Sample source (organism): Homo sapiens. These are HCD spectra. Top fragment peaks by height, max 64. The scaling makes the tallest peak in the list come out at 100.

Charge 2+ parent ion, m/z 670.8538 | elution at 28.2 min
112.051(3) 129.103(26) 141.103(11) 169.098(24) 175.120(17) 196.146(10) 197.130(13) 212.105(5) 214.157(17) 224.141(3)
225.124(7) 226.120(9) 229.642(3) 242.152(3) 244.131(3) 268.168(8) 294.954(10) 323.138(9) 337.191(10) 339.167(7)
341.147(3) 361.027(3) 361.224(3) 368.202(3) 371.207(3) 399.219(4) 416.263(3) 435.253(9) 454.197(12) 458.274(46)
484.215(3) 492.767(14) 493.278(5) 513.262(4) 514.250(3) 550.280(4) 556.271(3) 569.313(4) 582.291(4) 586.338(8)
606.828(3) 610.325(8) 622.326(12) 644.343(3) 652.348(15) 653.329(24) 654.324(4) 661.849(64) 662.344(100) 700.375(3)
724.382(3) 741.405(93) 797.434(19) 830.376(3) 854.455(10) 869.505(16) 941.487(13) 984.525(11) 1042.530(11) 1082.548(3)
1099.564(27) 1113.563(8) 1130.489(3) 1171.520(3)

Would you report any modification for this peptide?
Nope.

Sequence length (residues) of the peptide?
Number of residues: 11.

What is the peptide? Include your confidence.
QIDDKPNNQIR
Match confidence: 0.99

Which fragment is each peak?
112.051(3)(none) 129.103(26)(none) 141.103(11)(none) 169.098(24)(none) 175.120(17)(y1) 196.146(10)(none) 197.130(13)(none) 212.105(5)(internal-PN) 214.157(17)(a2) 224.141(3)(b2-H2O)
225.124(7)(b2-NH3) 226.120(9)(none) 229.642(3)(none) 242.152(3)(b2) 244.131(3)(internal-DK) 268.168(8)(none) 294.954(10)(none) 323.138(9)(none) 337.191(10)(none) 339.167(7)(b3-H2O)
341.147(3)(none) 361.027(3)(none) 361.224(3)(none) 368.202(3)(none) 371.207(3)(y6++) 399.219(4)(none) 416.263(3)(y3) 435.253(9)(y7++) 454.197(12)(b4-H2O) 458.274(46)(none)
484.215(3)(none) 492.767(14)(y8++) 493.278(5)(none) 513.262(4)(none) 514.250(3)(none) 550.280(4)(y9++) 556.271(3)(none) 569.313(4)(none) 582.291(4)(b5-H2O) 586.338(8)(none)
606.828(3)(y10++) 610.325(8)(none) 622.326(12)(none) 644.343(3)(y5) 652.348(15)(none) 653.329(24)(none) 654.324(4)(none) 661.849(64)(p-H2O++) 662.344(100)(p-NH3++) 700.375(3)(none)
724.382(3)(y6-NH3) 741.405(93)(y6) 797.434(19)(none) 830.376(3)(none) 854.455(10)(none) 869.505(16)(y7) 941.487(13)(none) 984.525(11)(y8) 1042.530(11)(none) 1082.548(3)(y9-NH3)
1099.564(27)(y9) 1113.563(8)(none) 1130.489(3)(none) 1171.520(3)(none)

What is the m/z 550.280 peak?
The signal at m/z 550.280 corresponds to y9++, namely the last 9 residues (DDKPNNQIR), charge 2+.

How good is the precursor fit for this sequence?
Calculated m/z 670.8495 implies an error of +6.4 ppm.

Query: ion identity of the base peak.
mz=662.344; ion=p-NH3++; description=the whole peptide after loss of ammonia

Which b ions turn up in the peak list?
b2.